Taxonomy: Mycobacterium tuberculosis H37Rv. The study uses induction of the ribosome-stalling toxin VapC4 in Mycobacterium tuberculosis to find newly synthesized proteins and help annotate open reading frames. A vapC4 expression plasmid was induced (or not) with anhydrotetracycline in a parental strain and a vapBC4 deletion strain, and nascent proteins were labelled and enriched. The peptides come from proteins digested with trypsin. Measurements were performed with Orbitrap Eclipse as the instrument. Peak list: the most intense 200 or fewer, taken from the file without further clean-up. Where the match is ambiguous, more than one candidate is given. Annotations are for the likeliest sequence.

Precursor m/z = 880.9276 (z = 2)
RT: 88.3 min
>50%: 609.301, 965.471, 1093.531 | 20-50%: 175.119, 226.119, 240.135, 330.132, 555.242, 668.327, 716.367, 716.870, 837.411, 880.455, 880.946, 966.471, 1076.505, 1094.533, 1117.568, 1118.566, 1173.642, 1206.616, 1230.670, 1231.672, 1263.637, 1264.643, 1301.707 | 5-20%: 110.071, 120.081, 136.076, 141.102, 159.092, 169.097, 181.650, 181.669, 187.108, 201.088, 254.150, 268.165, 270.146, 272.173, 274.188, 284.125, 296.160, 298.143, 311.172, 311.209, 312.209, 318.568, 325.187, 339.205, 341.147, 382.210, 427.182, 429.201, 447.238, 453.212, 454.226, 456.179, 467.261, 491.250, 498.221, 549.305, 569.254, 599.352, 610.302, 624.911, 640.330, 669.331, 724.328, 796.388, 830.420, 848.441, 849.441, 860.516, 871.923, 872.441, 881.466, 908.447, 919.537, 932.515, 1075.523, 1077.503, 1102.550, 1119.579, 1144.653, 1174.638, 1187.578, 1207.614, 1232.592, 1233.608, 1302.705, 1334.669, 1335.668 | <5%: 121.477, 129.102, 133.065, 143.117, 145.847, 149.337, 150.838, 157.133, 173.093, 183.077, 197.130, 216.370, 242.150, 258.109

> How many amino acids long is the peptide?
17 residues long.

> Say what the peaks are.
175.12 (y_1), 453.21 (y_3), 609.30 (y_5), 724.33 (y_6), 837.41 (y_7), 908.45 (y_8), 965.47 (y_9), 1093.53 (y_10), 1206.62 (y_11), 1263.64 (y_12), 1334.67 (y_13), 716.37 (y_14++), 330.13 (b_3), 427.18 (b_4), 498.22 (b_5), 555.24 (b_6), 668.33 (b_7), 796.39 (b_8), 1075.52 (y_10-H2O), 1076.51 (y_10-NH3), 187.11 (a_2), 640.33 (a_7), 871.92 (p-H2O++), 141.10 (int. PA-CO), 169.10 (int. PA), 226.12 (int. PAG), 242.15 (int. IQ), 284.13 (int. DPA), 339.21 (int. PAGI), 341.15 (int. DPAG), 467.26 (int. PAGIQ), 136.08 (imm(Y)), 610.30 (y_5 isotope), 669.33 (b_7 isotope), 716.87 (y_14++ isotope), 966.47 (y_9 isotope), 1077.50 (y_10-NH3 isotope), 1094.53 (y_10 isotope), 1207.61 (y_11 isotope), 1264.64 (y_12 isotope), 1335.67 (y_13 isotope)

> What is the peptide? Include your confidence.
1. VDDPAGIQGALDGVYDR 99%

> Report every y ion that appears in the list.
y1, y3, y5, y6, y7, y8, y9, y10, y11, y12, y13 and y14.

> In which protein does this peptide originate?
Uncharacterized protein (Rv0613c, I6Y897), residues 676 to 692.